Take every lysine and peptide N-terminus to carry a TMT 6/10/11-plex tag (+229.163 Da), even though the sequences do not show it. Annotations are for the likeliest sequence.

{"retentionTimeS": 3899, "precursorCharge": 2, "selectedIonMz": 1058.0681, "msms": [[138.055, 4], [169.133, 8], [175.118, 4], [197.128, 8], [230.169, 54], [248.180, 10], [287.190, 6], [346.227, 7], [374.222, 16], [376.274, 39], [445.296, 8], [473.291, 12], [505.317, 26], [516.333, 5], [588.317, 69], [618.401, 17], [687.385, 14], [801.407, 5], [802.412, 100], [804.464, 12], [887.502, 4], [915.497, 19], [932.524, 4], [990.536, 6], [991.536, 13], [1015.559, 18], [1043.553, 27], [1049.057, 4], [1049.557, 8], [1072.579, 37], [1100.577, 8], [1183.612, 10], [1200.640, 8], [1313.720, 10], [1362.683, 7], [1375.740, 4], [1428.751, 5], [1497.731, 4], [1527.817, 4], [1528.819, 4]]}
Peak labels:
376.274 → y_1+
505.317 → y_2+
618.401 → y_3+
804.464 → y_5+
1015.559 → y_7+
1072.579 → y_8+
1200.640 → y_9+
1313.720 → y_10+
1428.751 → y_11+
1527.817 → y_12+
287.190 → b_1+
374.222 → b_2+
473.291 → b_3+
588.317 → b_4+
687.385 → b_5+
802.412 → b_6+
915.497 → b_7+
1043.553 → b_8+
1100.577 → b_9+
1497.731 → b_13+
1183.612 → y_9-NH3+
346.227 → a_2+
445.296 → a_3+
887.502 → a_7+
1049.057 → parent-H2O++
1049.557 → parent-NH3++
230.169 → intact tag
1528.819 → y_12+ iso1
Ranking:
  GSVDVDIQGPNGEIEK	99%
Modifications: only the fixed ones
Elemental formula: C85[13C]8H153N21[15N]2O32
Calculated mass: 2114.1261 Da
Error: -2.1 ppm
Explained intensity: 88%
Cleavages seen: 13 of 15
Order not shown by the fragments: P10-N11, G12-E13

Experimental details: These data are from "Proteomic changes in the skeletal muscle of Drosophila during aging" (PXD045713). Organism: Drosophila melanogaster. Experimental condition: run type: fraction series; strain: w1118; material: thorax (skeletal muscle), male; mixed conditions: age 1 week and 8 weeks; fraction: 2. Cleaved with trypsin. Setup: Orbitrap Fusion, HCD.